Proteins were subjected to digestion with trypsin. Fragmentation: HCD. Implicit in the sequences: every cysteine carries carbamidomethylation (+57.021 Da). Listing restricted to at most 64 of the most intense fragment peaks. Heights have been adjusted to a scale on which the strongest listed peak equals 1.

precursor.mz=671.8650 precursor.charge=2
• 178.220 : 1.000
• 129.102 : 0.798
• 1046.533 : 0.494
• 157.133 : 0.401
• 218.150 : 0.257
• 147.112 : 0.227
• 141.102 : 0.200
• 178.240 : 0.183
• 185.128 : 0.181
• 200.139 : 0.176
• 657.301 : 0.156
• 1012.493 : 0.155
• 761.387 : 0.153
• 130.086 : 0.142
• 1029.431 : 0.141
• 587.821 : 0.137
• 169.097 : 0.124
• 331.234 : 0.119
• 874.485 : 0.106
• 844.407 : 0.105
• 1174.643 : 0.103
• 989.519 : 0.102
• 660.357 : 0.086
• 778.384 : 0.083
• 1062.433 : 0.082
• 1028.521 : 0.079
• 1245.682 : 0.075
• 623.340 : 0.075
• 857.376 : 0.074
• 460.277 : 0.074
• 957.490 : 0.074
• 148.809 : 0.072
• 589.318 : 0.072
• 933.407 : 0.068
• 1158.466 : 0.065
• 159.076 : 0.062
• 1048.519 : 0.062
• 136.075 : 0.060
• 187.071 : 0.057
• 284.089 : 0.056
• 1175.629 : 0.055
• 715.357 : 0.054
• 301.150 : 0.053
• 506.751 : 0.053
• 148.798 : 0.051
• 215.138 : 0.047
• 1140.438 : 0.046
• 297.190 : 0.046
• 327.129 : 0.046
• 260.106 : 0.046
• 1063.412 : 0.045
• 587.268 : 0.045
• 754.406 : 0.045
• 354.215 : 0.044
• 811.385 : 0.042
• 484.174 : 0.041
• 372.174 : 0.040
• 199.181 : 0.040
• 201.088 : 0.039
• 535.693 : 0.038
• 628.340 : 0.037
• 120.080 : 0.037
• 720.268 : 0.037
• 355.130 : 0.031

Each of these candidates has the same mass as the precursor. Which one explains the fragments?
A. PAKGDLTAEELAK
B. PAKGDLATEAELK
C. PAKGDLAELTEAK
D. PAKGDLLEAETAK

Option A, PAKGDLTAEELAK. Count of matched b and y ions: 19 for A, 14 for B, 12 for C and 12 for D.

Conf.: almost certain
Marked peaks: y1-H2O at 129.102, y1-NH3 at 130.086, a2 at 141.102, y1 at 147.112, b2 at 169.097, y2-H2O at 200.139, y2 at 218.150, b3 at 297.190, KGD internal at 301.150, y3 at 331.234, b4 at 354.215, EEL internal at 372.174, y4 at 460.277, b10²⁺ at 506.751, y11²⁺ at 587.821, y5 at 589.318, y12²⁺ at 623.340, y6 at 660.357, b8 at 754.406, y8 at 874.485, y9 at 989.519, b10 at 1012.493, y10-H2O at 1028.521, y10 at 1046.533, y11 at 1174.643, y12 at 1245.682